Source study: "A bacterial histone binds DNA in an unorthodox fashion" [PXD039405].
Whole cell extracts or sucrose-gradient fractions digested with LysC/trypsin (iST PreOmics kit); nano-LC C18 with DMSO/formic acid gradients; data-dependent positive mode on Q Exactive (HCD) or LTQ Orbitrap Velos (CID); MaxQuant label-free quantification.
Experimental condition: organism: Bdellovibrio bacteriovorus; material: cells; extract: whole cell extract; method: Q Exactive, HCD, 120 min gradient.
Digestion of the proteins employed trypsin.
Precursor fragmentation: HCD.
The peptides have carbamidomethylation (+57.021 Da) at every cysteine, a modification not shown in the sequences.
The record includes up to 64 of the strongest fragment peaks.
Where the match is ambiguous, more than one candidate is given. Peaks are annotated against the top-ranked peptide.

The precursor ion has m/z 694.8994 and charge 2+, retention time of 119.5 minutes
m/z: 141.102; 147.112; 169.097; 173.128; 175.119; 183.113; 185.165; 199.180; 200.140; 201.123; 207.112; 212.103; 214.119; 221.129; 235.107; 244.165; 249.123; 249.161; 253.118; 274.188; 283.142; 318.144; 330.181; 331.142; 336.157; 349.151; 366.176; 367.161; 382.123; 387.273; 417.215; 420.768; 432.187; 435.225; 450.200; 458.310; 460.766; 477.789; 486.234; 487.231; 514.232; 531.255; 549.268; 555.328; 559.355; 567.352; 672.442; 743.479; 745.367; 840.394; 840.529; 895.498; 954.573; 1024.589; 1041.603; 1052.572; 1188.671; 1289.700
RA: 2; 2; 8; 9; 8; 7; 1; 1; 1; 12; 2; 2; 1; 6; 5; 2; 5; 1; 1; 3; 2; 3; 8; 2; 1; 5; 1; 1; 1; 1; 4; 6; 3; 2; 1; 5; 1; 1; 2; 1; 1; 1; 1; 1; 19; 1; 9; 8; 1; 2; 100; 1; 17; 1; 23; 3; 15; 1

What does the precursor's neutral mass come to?
Applying (m/z − 1.00728) × 2 yields 1387.784 Da.

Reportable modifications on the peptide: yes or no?
Nope.

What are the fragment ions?
y_1 +R 175.119 | y_2 +V 274.188 | y_3 +L 387.273 | y_4 +A 458.310 | y_5 +T 559.355 | y_6 +I 672.442 | y_7 +A 743.479 | y_8 +P 840.529 | y_8++ 420.768 | y_9 +N 954.573 | y_9++ 477.789 | y_10 +S 1041.603 | y_11 +F 1188.671 | b_2 +VT 201.123 | b_4 +FS 435.225 | b_5 +N 549.268 | y_10-NH3 1024.589 | b_2-H2O 183.113 | b_3-H2O 330.181 | b_4-H2O 417.215 | b_5-H2O 531.255 | a_2 173.128 | internal PA-CO 141.102 | internal PA 169.097 | internal FS-CO 207.112 | internal NP 212.103 | internal TF-CO 221.129 | internal FS 235.107 | internal TF 249.123 | internal NPA 283.142 | internal TFS-H2O 318.144 | internal FSN-H2O 331.142 | internal TFS 336.157 | internal FSN 349.151 | internal TFSN 450.200 | internal PAITAL 567.352

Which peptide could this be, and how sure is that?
{"VTFSNPAITALVR": 0.99}

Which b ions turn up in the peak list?
b2, b4 and b5.

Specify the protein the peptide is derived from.
Nitrogen fixation protein NifA (B9G79_17515, A0A1Z3NCQ1, Bdellovibrio bacteriovorus), residues 45 to 57.

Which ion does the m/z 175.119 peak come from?
What appears at m/z 175.119 is y_1, namely the last residue (R), charge 1+.